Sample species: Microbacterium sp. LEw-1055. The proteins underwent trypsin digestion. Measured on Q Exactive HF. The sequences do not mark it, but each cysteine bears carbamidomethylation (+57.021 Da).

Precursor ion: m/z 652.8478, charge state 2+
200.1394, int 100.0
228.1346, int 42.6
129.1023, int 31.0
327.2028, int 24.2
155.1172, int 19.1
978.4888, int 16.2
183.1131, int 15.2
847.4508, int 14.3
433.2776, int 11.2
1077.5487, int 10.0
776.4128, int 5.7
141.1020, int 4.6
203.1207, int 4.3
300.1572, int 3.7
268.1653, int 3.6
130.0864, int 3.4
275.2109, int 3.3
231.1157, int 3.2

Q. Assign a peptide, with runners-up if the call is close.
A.
#1 NLVMAEVDSAKK: confident

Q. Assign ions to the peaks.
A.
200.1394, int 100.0 a_2
228.1346, int 42.6 b_2
129.1023, int 31.0 y_1-H2O
327.2028, int 24.2 b_3
155.1172, int 19.1 ?
978.4888, int 16.2 y_9
183.1131, int 15.2 ?
847.4508, int 14.3 y_8
433.2776, int 11.2 y_4
1077.5487, int 10.0 y_10
776.4128, int 5.7 y_7
141.1020, int 4.6 ?
203.1207, int 4.3 VM-CO internal
300.1572, int 3.7 AEV internal
268.1653, int 3.6 ?
130.0864, int 3.4 y_1-NH3
275.2109, int 3.3 y_2
231.1157, int 3.2 VM internal

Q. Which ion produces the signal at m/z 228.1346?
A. m/z 228.1346 represents b_2, namely the first 2 residues (NL), charge 1+.